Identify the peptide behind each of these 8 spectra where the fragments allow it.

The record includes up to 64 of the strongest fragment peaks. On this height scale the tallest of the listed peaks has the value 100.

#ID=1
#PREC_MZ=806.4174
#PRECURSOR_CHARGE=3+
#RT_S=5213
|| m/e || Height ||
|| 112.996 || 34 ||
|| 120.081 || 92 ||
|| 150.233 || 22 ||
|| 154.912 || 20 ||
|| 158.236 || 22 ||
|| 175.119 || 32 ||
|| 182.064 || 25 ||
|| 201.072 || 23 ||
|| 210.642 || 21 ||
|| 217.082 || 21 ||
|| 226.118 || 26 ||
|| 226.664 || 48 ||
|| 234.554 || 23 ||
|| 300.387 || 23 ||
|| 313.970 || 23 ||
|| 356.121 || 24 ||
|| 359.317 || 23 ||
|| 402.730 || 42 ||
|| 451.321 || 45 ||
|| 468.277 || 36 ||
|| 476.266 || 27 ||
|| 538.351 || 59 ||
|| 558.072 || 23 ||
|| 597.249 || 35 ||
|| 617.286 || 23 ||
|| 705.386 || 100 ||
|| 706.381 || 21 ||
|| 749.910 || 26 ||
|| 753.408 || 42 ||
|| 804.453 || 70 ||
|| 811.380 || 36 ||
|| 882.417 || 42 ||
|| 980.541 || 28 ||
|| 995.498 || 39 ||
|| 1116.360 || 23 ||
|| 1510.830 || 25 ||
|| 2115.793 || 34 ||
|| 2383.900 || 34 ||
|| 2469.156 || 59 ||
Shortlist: {"[TMTpro]-TQGNVFATDAILATLMSCTR": 0.90}
Bond coverage: 7 of 19
Fragment assignments: b4 at 705.386, immonium F at 120.081, b5 at 804.453, y8 at 882.417, y9 at 995.498, y7 at 811.380, y5 at 597.249, y1 at 175.119

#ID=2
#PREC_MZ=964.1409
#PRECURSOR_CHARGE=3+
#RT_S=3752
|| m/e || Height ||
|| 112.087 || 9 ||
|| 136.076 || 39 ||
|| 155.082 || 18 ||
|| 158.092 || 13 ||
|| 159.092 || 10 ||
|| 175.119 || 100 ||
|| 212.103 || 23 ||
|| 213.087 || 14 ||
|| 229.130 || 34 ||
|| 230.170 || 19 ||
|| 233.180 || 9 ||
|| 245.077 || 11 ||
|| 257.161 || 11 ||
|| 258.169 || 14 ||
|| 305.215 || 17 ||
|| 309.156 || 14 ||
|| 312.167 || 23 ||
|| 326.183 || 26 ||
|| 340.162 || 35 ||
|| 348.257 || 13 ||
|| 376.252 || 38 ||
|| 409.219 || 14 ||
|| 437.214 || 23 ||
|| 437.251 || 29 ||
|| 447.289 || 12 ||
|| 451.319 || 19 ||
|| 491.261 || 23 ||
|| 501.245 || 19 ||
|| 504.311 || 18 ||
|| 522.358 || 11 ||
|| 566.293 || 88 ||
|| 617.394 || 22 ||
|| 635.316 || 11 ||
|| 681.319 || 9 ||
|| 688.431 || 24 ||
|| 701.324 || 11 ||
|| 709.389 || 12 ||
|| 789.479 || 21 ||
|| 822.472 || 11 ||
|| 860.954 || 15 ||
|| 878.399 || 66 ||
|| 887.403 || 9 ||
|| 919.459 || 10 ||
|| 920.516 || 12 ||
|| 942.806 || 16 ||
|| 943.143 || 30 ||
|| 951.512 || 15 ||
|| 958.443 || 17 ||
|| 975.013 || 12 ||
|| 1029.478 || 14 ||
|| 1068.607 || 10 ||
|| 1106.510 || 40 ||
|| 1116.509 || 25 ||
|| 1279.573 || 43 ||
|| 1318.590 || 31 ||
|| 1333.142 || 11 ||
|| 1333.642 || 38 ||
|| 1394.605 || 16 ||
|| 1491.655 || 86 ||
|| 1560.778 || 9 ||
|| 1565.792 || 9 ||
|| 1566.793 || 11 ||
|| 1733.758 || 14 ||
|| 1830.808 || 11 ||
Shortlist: {"[TMTpro]-AAGLATMISTMRPDIDNM[Oxidation]DEYVR": 0.99}
Bond coverage: 13 of 22
Fragment assignments: y1 at 175.119, y4 at 566.293, y7-CH4SO at 878.399, y9-CH4SO at 1106.510, immonium Y at 136.076, b1 at 376.252, y11-CH4SO at 1318.590, precursor-CH4SO+++ isotope at 943.143, y3 at 437.251, b5 at 688.431, b4 at 617.394, b6 at 789.479, b3 at 504.311, cleaved tag at 305.215, precursor-CH4SO+++ at 942.806, b14++ at 860.954, a1 at 348.257, y1-NH3 at 158.092, b7 at 920.516, b2 at 447.289, b16++ at 975.013, y2-NH3 at 257.161, immonium R-NH3 at 112.087, y5 at 681.319

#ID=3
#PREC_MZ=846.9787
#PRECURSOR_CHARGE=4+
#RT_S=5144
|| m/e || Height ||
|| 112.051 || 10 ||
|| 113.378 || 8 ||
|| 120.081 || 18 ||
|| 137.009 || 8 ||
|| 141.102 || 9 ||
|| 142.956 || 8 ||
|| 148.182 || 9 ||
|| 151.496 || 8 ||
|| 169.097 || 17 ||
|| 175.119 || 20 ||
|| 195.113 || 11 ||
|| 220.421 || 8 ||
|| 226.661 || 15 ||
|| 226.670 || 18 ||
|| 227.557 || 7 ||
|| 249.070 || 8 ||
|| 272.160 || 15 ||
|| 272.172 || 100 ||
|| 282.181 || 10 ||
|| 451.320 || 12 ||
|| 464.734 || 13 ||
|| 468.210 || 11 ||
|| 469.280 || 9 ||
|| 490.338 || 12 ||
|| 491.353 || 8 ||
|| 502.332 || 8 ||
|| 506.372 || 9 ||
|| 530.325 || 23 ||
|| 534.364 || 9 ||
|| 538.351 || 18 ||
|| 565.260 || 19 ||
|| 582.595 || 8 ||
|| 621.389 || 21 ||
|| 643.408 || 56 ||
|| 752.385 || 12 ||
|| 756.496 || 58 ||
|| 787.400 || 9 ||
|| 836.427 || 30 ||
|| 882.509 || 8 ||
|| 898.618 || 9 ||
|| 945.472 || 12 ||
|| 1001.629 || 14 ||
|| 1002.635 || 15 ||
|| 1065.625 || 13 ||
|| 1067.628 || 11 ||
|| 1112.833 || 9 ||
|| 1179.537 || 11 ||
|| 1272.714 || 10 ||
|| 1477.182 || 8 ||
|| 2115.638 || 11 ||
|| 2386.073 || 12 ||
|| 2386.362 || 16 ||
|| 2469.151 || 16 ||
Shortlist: {"[TMTpro]-GPALLPPPPQM[Oxidation]LAPAFPPPLLLPPPTGDPR": 0.60}
Fragment assignments: y2 at 272.172, b5 at 756.496, b4 at 643.408, y8 at 836.427, b3 at 530.325, y1 at 175.119, int. PPPTGD at 565.260, immonium F at 120.081, int. PA at 169.097, int. PPTGD at 468.210, int. PP at 195.113, int. PAL at 282.181, y12 at 1272.714, int. PPLLL at 534.364, int. PA-CO at 141.102, a3 at 502.332

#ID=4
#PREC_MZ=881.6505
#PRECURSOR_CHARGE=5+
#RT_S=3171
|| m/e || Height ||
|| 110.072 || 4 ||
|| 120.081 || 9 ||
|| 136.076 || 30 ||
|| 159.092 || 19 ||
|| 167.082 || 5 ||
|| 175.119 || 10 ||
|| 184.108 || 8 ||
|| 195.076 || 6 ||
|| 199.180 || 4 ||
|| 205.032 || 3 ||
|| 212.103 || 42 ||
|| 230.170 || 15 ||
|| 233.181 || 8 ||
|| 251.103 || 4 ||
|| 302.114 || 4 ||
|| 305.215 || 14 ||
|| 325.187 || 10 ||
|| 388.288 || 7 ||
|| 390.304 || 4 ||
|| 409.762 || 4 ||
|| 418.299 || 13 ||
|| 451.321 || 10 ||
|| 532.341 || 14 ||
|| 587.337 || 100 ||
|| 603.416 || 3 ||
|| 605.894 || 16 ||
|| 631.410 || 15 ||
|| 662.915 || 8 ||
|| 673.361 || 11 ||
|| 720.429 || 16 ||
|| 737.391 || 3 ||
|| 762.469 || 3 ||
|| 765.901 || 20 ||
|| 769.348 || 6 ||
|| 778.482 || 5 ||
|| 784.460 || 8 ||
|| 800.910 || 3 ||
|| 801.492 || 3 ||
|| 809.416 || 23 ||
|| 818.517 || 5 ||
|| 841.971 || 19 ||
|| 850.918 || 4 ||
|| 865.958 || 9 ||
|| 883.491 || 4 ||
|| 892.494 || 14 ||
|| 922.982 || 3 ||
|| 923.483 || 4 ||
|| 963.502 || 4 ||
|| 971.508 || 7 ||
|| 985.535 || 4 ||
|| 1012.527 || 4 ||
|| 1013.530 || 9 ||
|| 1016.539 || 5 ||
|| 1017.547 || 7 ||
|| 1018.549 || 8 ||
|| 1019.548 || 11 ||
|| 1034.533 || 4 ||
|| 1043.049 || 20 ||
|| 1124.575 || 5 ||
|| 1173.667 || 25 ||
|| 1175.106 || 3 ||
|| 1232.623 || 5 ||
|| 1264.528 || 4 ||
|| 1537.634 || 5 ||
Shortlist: {"[TMTpro]-LNVFK[TMTpro]NDQDTWDYTNPNLSGQGDPGSNPNK[TMTpro]R": 0.99}
Bond coverage: 24 of 30
Fragment assignments: y8++ at 587.337, int. NP at 212.103, immonium Y at 136.076, y8 at 1173.667, y13++ at 809.416, y12++ at 765.901, b12++ at 1043.049, b9++ at 841.971, immonium W at 159.092, b5++ at 605.894, b7++ at 720.429, b3 at 631.410, b2 at 532.341, b10++ at 892.494, cleaved tag at 305.215, b1 at 418.299, y10++ at 673.361, int. PNL at 325.187, y1 at 175.119, y14++ at 865.958, immonium F at 120.081, b8++ at 784.460, b6++ at 662.915, int. NP-CO at 184.108, y16++ at 971.508, y4 at 818.517, b4 at 778.482, b13++ at 1124.575, y4++ at 409.762, a1 at 390.304, b12-NH3++ at 1034.533, y15++ isotope at 923.483, b10-H2O++ at 883.491, int. WD at 302.114, b11++ at 985.535, y4-NH3 at 801.492, y13-NH3++ at 800.910, y15++ at 922.982, b14++ at 1175.106, y11++ at 737.391, a3 at 603.416

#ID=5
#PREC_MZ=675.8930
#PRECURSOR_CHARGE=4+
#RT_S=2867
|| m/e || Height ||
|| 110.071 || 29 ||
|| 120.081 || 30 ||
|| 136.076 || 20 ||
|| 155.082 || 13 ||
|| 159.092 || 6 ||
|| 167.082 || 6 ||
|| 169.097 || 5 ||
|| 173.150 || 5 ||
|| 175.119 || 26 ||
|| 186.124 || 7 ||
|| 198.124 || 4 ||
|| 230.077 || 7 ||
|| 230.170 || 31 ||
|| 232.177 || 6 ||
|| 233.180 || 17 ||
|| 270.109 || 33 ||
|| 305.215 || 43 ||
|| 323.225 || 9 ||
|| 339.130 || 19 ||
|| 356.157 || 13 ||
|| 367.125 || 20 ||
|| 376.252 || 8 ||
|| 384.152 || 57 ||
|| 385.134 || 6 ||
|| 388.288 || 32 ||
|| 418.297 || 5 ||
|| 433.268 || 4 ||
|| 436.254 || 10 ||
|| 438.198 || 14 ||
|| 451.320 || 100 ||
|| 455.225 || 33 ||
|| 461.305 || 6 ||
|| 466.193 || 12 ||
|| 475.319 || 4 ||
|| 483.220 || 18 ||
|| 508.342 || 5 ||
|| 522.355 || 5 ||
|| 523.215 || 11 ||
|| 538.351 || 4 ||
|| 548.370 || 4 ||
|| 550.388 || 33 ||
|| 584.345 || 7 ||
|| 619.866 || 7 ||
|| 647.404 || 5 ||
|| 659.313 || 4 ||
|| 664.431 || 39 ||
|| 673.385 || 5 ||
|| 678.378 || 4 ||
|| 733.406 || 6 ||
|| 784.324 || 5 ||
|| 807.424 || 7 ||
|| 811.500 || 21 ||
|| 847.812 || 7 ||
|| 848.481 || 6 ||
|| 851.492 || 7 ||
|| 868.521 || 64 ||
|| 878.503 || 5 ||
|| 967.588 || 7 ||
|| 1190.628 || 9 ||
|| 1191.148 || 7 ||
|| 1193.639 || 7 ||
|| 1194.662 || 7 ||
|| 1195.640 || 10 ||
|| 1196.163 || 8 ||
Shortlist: {"[TMTpro]-MLEELNK[TMTpro]QIEEQK[TMTpro]R": 0.90}
Bond coverage: 4 of 13
Fragment assignments: cleaved tag at 305.215, y1 at 175.119, b1 at 436.254, b4 at 807.424, b3 at 678.378

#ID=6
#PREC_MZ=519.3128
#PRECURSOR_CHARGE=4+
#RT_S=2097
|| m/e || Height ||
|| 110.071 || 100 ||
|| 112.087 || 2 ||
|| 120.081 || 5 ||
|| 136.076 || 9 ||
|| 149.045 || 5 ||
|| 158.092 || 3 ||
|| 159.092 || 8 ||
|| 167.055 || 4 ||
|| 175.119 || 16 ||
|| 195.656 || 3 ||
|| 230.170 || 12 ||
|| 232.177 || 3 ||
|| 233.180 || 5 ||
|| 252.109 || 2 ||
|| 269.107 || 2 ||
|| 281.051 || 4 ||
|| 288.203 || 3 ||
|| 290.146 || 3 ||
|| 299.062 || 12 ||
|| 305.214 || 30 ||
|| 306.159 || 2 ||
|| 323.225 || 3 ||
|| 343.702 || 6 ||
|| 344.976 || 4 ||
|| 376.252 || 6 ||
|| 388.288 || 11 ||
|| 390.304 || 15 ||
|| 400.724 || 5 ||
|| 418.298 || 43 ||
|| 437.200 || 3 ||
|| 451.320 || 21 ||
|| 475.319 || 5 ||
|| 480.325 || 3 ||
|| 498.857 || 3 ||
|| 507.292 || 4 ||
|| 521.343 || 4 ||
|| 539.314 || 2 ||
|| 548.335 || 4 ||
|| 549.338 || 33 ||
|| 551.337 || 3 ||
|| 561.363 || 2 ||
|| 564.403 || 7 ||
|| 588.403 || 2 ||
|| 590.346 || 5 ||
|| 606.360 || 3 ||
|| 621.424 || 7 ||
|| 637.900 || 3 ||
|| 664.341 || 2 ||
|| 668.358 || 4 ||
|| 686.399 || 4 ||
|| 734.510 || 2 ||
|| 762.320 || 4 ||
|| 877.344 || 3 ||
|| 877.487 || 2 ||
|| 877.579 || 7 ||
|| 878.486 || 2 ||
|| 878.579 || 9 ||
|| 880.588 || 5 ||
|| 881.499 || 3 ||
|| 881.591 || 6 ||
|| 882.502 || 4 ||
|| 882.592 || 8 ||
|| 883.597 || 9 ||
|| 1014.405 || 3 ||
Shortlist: {"[TMTpro]-IMHNYDK[TMTpro]LK[TMTpro]": 0.99}
Bond coverage: 7 of 8
Fragment assignments: immonium H at 110.071, b1 at 418.298, b2 at 549.338, cleaved tag at 305.214, y1 at 451.320, a1 at 390.304, immonium Y at 136.076, y2 at 564.403, b3++ at 343.702, b4++ at 400.724, int. DK[TMTpro] at 548.335, a2 at 521.343, b3 at 686.399, y3++ at 498.857, y5++ at 637.900, int. HN at 252.109, int. MH at 269.107

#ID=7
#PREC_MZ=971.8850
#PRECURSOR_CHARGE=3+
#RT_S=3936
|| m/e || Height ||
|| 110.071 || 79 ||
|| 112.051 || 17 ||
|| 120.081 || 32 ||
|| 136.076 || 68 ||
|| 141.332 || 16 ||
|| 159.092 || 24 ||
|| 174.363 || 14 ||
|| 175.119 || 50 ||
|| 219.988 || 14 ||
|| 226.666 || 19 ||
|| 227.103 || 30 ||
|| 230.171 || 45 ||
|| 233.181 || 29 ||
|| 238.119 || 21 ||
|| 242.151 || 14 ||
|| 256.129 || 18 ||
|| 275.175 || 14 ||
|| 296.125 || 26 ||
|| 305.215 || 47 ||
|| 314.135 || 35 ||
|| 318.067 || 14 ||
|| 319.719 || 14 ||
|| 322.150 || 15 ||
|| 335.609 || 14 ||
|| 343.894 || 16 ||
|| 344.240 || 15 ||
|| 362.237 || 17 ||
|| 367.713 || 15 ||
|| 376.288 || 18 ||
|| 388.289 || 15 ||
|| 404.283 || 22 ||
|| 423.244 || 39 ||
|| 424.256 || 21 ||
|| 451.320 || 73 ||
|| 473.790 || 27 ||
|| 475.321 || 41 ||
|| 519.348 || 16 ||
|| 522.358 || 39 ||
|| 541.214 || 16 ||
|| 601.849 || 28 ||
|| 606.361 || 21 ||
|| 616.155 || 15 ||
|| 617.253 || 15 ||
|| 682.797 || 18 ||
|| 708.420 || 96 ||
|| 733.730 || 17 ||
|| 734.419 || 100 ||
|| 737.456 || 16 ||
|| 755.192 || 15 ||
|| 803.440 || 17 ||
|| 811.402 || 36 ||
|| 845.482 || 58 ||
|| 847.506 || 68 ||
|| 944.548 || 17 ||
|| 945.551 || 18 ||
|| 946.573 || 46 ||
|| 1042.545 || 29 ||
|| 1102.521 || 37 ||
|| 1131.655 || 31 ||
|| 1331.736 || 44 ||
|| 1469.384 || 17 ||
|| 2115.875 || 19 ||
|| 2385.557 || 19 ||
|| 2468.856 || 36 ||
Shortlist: {"[TMTpro]-GIMQLVGQAEPESVLLVHGEAK[TMTpro]": 0.99}
Bond coverage: 13 of 21
Fragment assignments: b4 at 734.419, y4 at 708.420, immonium H at 110.071, y1 at 451.320, b5 at 847.506, y5 at 845.482, cleaved tag at 305.215, b6 at 946.573, b10 at 1331.736, b2 at 475.321, y2 at 522.358, y5++ at 423.244, int. PES at 314.135, b8 at 1131.655, int. EP at 227.103, int. PES-H2O at 296.125, b3 at 606.361, y6 isotope at 945.551, y6 at 944.548, b1 at 362.237, int. QL at 242.151

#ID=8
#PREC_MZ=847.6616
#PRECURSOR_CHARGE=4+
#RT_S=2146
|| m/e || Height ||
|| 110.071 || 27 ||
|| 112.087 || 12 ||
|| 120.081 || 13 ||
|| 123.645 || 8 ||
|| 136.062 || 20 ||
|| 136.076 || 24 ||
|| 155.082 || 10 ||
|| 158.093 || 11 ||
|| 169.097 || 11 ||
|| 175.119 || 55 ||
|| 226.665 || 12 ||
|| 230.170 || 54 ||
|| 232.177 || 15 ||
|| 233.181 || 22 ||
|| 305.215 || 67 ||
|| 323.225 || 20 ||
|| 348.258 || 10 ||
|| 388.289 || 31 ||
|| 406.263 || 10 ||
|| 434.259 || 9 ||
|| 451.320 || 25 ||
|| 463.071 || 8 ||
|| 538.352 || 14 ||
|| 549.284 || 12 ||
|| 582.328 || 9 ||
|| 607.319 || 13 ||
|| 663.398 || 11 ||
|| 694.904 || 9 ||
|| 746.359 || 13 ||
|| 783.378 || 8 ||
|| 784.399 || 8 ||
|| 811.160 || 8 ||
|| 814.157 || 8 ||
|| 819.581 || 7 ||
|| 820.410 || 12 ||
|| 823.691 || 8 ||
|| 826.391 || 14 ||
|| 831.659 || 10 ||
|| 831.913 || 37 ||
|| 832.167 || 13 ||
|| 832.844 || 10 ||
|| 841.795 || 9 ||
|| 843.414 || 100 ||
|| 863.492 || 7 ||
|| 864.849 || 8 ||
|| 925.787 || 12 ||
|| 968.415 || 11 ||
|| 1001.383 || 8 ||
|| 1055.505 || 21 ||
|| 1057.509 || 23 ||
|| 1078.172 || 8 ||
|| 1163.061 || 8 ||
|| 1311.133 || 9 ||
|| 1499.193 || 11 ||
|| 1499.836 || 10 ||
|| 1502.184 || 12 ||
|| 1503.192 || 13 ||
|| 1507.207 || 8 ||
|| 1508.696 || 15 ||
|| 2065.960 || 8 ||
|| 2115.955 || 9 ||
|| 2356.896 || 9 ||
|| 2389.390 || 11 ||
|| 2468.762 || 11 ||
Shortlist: {"[TMTpro]-EDSM[Oxidation]EDRGEEDDSLAIK[TMTpro]PPQQMSR": 0.90}
Bond coverage: 7 of 23
Fragment assignments: y7 at 843.414, cleaved tag at 305.215, y1 at 175.119, precursor-CH4SO++++ isotope at 831.913, y7-NH3 at 826.391, precursor-CH4SO++++ 2nd isotope at 832.167, y6 at 746.359, b2 at 549.284, immonium R-NH3 at 112.087, y1-NH3 at 158.093, precursor-CH4SO++++ at 831.659, a1 at 406.263, y9++ at 694.904, b1 at 434.259, b12++ at 864.849

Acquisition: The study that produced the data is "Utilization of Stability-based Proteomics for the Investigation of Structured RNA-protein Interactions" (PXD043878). Organism of origin: Homo sapiens. Experimental condition: strain: LNCaP; material: nuclear lysate. Digestion protease: trypsin. How were the spectra acquired? On Orbitrap Exploris 480, using HCD.